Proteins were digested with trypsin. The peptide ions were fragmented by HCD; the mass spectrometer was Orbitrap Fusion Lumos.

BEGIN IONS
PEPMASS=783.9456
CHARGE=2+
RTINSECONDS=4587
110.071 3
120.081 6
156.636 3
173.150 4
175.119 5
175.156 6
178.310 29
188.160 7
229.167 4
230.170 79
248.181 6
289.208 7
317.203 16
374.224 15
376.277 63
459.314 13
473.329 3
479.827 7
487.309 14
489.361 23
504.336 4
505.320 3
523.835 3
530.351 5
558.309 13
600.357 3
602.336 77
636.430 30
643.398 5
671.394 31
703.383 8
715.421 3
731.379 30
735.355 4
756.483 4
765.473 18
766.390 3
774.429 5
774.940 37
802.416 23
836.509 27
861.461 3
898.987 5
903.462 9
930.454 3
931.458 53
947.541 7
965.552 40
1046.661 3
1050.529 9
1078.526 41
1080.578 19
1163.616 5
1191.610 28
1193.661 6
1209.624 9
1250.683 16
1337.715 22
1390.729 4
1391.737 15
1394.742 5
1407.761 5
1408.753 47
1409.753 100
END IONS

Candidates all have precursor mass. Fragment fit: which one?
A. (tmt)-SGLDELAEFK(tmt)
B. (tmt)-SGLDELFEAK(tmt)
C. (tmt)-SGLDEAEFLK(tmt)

C, (tmt)-SGLDEAEFLK(tmt).

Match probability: 99%
What each peak is: 376.28 = y1, 489.36 = y2, 636.43 = y3, 765.47 = y4, 836.51 = y5, 965.55 = y6, 1080.58 = y7, 1193.66 = y8, 1250.68 = y9, 317.20 = b1, 374.22 = b2, 487.31 = b3, 602.34 = b4, 731.38 = b5, 802.42 = b6, 931.46 = b7, 1078.53 = b8, 1191.61 = b9, 947.54 = y6-18, 289.21 = a1, 459.31 = a3, 703.38 = a5, 903.46 = a7, 1050.53 = a8, 1163.62 = a9, 774.94 = precursor-18^2, 120.08 = imm. F, 230.17 = cleaved tag